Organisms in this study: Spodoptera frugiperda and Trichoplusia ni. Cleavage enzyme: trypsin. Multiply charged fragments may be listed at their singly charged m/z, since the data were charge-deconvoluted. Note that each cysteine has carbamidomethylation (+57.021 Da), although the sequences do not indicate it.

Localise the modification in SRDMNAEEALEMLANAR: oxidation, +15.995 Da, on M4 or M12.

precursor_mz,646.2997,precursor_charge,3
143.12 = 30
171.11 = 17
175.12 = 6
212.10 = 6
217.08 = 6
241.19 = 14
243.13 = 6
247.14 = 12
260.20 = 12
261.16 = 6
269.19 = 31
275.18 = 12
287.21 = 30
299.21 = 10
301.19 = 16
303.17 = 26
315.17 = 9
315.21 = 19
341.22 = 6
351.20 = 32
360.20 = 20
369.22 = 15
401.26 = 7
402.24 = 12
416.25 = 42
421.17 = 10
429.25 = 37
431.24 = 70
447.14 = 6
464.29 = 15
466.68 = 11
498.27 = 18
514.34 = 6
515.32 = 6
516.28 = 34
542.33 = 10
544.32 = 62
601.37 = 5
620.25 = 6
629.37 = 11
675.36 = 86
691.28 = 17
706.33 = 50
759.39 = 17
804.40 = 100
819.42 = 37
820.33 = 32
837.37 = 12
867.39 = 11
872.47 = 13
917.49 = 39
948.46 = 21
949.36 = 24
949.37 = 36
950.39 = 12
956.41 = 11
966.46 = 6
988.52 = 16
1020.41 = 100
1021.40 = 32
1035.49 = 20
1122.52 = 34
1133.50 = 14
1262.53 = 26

The modification must be on M4, not on M12, to fit y6 at 675.36, y7 at 804.40 and b9 at 1020.41. The modified residue is M4: SRDM[Oxidation]NAEEALEMLANAR.

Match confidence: 99%
Labelled peaks: 175.12 is y1; 243.13 is internal LE; 360.20 is y3; 431.24 is y4; 466.68 is b8-NH3²⁺; 544.32 is y5; 620.25 is b5; 675.36 is y6; 691.28 is b6; 804.40 is y7; 820.33 is b7; 837.37 is b15-H2O²⁺; 917.49 is y8; 949.37 is b8; 956.41 is b9-CH4SO; 988.52 is y9; 1020.41 is b9; 1133.50 is b10; 1262.53 is b11